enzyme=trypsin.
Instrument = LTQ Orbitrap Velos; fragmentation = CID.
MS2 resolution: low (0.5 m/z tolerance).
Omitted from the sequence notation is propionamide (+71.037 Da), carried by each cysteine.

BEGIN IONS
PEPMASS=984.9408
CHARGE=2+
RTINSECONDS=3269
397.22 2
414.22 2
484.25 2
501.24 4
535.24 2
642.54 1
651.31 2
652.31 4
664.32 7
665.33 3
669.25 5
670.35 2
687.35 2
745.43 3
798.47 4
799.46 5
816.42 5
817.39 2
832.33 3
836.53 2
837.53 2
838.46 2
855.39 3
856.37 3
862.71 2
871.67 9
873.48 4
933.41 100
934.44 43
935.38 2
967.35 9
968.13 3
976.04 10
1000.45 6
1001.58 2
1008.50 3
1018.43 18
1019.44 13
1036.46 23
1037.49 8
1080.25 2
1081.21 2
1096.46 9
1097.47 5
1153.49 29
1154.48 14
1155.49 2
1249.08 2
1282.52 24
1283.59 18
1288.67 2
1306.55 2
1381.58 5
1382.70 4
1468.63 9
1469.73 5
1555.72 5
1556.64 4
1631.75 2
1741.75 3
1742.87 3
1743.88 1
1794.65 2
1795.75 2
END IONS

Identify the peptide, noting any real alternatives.
QVWSSVEGYPGDYYYR
Match confidence: secure

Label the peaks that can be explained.
397.22 b3-17 | 414.22 b3 | 664.32 y4 | 665.33 y4 isotope | 669.25 b6-18 | 687.35 b6 | 798.47 b7-18 | 799.46 b7-17 | 816.42 b7 | 817.39 b7 isotope | 836.53 y6 | 837.53 y6 isotope | 855.39 b8-18 | 856.37 b8-17 | 871.67 y14^2 | 873.48 b8 | 933.41 y7 | 934.44 y7 isotope | 976.04 prec-18^2 | 1008.50 a9 | 1018.43 b9-18 | 1036.46 b9 | 1037.49 b9 isotope | 1096.46 y8 | 1097.47 y8 isotope | 1153.49 y9 | 1154.48 y9 isotope | 1282.52 y10 | 1283.59 y10 isotope | 1381.58 y11 | 1382.70 y11 isotope | 1468.63 y12 or b13 | 1555.72 y13 | 1556.64 y13 isotope | 1631.75 b14 | 1741.75 y14 | 1742.87 y14 isotope